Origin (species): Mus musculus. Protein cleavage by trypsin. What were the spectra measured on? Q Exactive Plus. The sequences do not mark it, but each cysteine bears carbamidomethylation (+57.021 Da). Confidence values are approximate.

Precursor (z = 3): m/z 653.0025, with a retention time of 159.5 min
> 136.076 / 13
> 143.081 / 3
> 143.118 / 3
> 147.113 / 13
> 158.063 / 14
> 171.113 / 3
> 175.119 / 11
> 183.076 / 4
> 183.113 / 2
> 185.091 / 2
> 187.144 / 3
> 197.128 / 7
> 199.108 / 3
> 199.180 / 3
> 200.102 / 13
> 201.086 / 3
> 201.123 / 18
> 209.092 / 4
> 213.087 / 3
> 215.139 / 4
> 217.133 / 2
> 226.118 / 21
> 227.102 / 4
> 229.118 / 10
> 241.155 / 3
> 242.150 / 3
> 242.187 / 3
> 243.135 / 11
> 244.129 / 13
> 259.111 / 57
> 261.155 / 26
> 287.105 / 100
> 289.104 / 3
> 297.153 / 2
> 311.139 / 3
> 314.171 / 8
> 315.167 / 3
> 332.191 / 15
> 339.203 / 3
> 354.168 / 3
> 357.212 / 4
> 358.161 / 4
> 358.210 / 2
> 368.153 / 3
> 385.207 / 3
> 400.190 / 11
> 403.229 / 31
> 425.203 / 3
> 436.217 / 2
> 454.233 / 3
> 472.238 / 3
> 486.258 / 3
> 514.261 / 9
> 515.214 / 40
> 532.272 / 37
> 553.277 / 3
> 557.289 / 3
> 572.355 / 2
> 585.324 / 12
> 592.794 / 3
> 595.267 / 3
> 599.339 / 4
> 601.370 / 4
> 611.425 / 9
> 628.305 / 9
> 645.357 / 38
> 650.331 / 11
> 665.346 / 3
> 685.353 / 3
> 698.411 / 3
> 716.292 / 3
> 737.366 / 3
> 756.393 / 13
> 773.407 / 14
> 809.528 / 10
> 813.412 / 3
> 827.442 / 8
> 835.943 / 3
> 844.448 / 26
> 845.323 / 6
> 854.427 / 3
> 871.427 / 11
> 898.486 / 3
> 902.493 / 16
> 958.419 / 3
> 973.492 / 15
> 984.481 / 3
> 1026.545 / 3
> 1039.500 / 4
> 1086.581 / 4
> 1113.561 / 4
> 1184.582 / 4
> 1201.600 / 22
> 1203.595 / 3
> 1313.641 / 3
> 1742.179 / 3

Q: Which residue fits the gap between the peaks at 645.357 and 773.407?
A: A gap of 128.050 fits glutamine (Q), residue mass 128.059.

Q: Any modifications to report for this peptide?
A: Yes. Modification list: an acetaldehyde adduct on the N-terminus.

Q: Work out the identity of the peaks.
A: 147.113 = y1 +K; 261.155 = y2 +N; 332.191 = y3 +A; 403.229 = y4 +A; 532.272 = y5 +E; 645.357 = y6 +I; 773.407 = y7 +Q; 844.448 = y8 +A; 973.492 = y9 +E; 1086.581 = y10 +L; 1201.600 = y11 +D; 665.346 = y12^2 +K; 835.943 = y15^2 +IDL; 158.063 = b1 +(+26.02)-M; 287.105 = b2 +E; 400.190 = b3 +I; 515.214 = b4 +D; 628.305 = b5 +L; 756.393 = b6 +K; 871.427 = b7 +D; 436.217 = b7^2; 1113.561 = b9 +LE; 557.289 = b9^2; 1184.582 = b10 +A; 592.794 = b10^2; 813.412 = b14^2; 244.129 = y2-NH3; 315.167 = y3-NH3; 514.261 = y5-H2O; 314.171 = y6-H2O^2; 827.442 = y8-NH3; 259.111 = a2; 143.081 = int. AA; 183.076 = int. EA-H2O; 200.102 = int. AQ; 201.086 = int. EA; 201.123 = int. ID-CO; 215.139 = int. EI-CO; 229.118 = int. ID; 242.150 = int. QI; 242.187 = int. LK; 243.135 = int. EI; 357.212 = int. DLK; 358.161 = int. EID; 385.207 = int. IEAA; 472.238 = int. DLKD; 486.258 = int. KDLE

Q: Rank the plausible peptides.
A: (+26.02)-MEIDLKDLEAQIEAANK (probable)

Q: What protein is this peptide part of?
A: Myosin-10 (Myh10, Q61879), residues 1622 to 1638.

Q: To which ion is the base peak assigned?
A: m/z 287.105, ion b2, the first 2 residues (ME), charge 1+.

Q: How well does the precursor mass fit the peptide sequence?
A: Error in ppm: -0.9 (calculated m/z 653.0031).

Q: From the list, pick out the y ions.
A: y1, y2, y3, y4, y5, y6, y7, y8, y9, y10, y11, y12 and y15.